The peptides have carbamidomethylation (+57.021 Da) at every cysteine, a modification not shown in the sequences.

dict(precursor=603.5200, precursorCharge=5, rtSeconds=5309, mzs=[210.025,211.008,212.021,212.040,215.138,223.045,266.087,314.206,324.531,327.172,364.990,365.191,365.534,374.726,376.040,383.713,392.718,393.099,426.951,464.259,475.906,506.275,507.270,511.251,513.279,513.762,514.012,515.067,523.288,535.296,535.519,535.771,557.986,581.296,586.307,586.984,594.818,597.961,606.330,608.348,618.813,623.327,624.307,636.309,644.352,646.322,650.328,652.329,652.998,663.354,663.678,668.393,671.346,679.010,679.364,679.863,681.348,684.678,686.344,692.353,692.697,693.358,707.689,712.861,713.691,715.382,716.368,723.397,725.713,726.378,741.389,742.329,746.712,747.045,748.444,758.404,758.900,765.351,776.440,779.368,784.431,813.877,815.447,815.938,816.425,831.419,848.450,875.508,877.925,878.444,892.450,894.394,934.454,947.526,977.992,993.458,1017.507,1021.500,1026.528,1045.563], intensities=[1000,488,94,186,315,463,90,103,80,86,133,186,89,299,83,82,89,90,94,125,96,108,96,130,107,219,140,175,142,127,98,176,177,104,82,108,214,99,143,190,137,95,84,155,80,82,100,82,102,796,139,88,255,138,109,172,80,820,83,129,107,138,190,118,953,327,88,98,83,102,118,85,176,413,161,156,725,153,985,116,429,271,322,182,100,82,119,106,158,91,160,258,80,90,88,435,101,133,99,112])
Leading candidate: LNHVAAGLVSPSLKSDTSSKEIEEAM[Oxidation]KR
Match probability: 99%
Modifications: oxidation on M26; Elemental formula: C127H217N37O45S; Precursor mass error: +2.9 ppm; Matched intensity: 35%; Cleavages seen: 18 of 27; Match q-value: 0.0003
Labelled peaks: b(3) = 365.191, b(4) = 464.259, y(8)++ = 511.251, b(5) = 535.296, b(6) = 606.330, y(10)++ = 618.813, y(16)+++ = 623.327, b(7)-NH3 = 646.322, y(5) = 650.328, y(17)+++ = 652.329, b(7) = 663.354, y(18)+++ = 684.678, y(12)++ = 712.861, y(19)+++ = 713.691, y(20)+++ = 746.712, y(20)+++ 13C = 747.045, a(8) = 748.444, b(8) = 776.440, y(6) = 779.368, y(14)++ = 813.877, b(9) = 875.508, y(15)++ = 877.925, y(7) = 892.450, y(17)++ = 977.992, y(18)-H2O++ = 1017.507, y(8) = 1021.500, y(18)++ = 1026.528

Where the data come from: Species in the dataset: Homo sapiens and Mus musculus. The peptides come from proteins digested with trypsin. MS/MS acquired on Q Exactive.